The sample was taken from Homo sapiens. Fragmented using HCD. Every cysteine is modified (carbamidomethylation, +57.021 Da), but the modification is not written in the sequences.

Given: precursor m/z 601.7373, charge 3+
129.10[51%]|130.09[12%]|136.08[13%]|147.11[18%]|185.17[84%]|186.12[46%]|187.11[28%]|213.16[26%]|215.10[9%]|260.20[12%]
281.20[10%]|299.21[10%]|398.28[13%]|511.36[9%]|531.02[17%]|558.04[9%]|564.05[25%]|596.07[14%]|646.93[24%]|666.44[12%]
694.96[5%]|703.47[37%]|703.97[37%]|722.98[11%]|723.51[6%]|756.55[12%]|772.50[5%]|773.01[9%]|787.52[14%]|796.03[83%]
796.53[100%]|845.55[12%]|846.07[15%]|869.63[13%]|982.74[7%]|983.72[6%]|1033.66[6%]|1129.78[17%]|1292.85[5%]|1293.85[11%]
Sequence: IVGKIYFLLVRIKIK - 99%
Modified residues: none
Calculated monoisotopic mass: 1802.1910 Da
Precursor mass error: -0.5 ppm
Intensity explained: 84%
Bond coverage: 9 of 14
Source protein: Vacuolar protein sorting-associated protein 26B (VPS26B, Q4G0F5)
Measured neutral mass: 1802.190 Da
Annotated peaks: 796.53 y13++ 13C, 185.17 a2, 796.03 y13++, 129.10 y1-H2O, 186.12 int(GK), 703.97 y11++ 13C, 703.47 y11++, 213.16 b2, 564.05 y14+++, 646.93 y10++, 147.11 y1, 531.02 y13+++, 1129.78 y9, 787.52 y13-NH3++, 596.07 parent-NH3+++, 869.63 y7, 398.28 b4, 136.08 Imm-Y, 845.55 y14++, 260.20 y2, 756.55 y6, 130.09 y1-NH3, 299.21 int(GKI), 511.36 b5, 1292.85 y10, 772.50 b13++, 694.96 y11-NH3++